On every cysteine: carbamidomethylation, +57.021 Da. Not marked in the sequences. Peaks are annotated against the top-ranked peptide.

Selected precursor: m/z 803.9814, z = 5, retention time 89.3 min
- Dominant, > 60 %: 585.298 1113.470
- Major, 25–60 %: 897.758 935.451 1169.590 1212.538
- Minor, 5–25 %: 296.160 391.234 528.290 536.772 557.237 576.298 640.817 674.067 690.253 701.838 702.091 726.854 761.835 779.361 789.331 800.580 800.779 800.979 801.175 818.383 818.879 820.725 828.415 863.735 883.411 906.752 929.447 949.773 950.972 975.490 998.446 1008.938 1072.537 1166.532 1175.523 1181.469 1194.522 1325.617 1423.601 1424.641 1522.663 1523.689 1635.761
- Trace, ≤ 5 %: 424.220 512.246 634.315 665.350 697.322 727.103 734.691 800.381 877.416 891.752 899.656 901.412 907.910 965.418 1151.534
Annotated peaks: 391.234 [y3 +PFK] | 528.290 [y4 +H] | 665.350 [y5 +H] | 828.415 [y6 +Y] | 975.490 [y7 +F] | 1072.537 [y8 +P] | 536.772 [y8^2] | 1169.590 [y9 +P] | 585.298 [y9^2] | 907.910 [y14^2] | 965.418 [y15^2 +D] | 1008.938 [y16^2 +S] | 1175.523 [y19^2 +PHV] | 897.758 [y22^3 +VNK] | 935.451 [y23^3 +I] | 296.160 [b3 +[Gln->pyro-Glu]-QIA] | 424.220 [b4 +Q] | 883.411 [b8] | 998.446 [b9 +D] | 1113.470 [b10 +D] | 557.237 [b10^2] | 1212.538 [b11 +V] | 1325.617 [b12 +I] | 950.972 [b17^2] | 634.315 [b17^3] | 734.691 [b20^3 +VSD] | 820.725 [b22^3 +EE] | 863.735 [b23^3 +E] | 906.752 [b24^3 +E] | 949.773 [b25^3 +E] | 640.817 [y10-H2O^2] | 1166.532 [y19-H2O^2] | 1194.522 [b11-H2O] | 800.381 [parent-H2O^5] | 800.580 [parent-NH3^5] | 779.361 [int(PPFYHH)] | 800.779 [parent-NH3^5 iso1] | 800.979 [parent-NH3^5 iso2] | 801.175 [parent-NH3^5 iso3]
Plausible peptides: {"[Gln->pyro-Glu]-QIAQSKEDDDVIVNKPHVSDEEEEEPPFYHHPFK": 0.99}
Modifications: cyclisation to pyroglutamate on the N-terminus
Elemental formula: C179H259N45O61
Cleavages seen: 22 of 33
From protein: Protein SON (SON, P18583)
Residues: 2111-2144
Measured neutral mass: 4014.871 Da
Stretches of unproven order: Q1-A3, S5-D8, V13-K15, P16-H17, P32-K34

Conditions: The sample analysed here came from Homo sapiens. Experimental condition: strain: HEK293T; material: cells. Digestion protease: trypsin. How were the ions fragmented? By HCD.